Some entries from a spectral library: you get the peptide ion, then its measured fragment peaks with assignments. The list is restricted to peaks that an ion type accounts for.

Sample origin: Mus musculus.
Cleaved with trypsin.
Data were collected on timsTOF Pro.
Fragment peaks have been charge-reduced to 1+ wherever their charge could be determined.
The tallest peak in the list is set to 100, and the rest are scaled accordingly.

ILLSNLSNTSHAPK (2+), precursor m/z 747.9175
199.18	6	a2
227.17	8	b2
244.16	7	y2
340.26	6	b3
427.29	4	b4
428.25	8	internal-LLSN
452.26	7	y4
513.34	5	a5
523.32	4	b5-H2O
539.29	6	y5
541.33	17	b5
640.34	15	y6
724.43	3	b7-NH3
754.38	15	y7
824.38	11	y8-NH3
841.41	79	y8
954.50	18	y9
1068.54	33	y10
1137.55	7	y11-H2O
1155.57	69	y11
1251.64	12	y12-NH3
1251.67	10	b12
1268.66	80	y12
1364.72	14	y13-NH3
1381.74	14	y13
1494.82	100	parent
Probability correct: 99%

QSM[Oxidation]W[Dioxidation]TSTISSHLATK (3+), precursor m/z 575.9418
425.21	12	internal-ISSH
432.28	10	y4
564.17	10	b4-NH3
569.34	10	y5
656.37	25	y6
682.25	5	b5
725.38	6	y7-H2O
743.40	100	y7
852.32	24	b7-H2O
856.49	24	y8
957.54	21	y9
1044.56	20	y10
1145.61	16	y11
1346.65	6	y12-NH3
1363.67	10	y12
1389.61	7	b12-H2O
Probability correct: 90%

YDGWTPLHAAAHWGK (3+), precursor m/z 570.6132
390.21	20	y3
527.27	19	y4
669.34	46	y6
740.38	41	y7
877.44	36	y8
1087.58	97	y10
1188.62	100	y11
1431.73	61	y13
1546.75	46	y14
Probability correct: 99%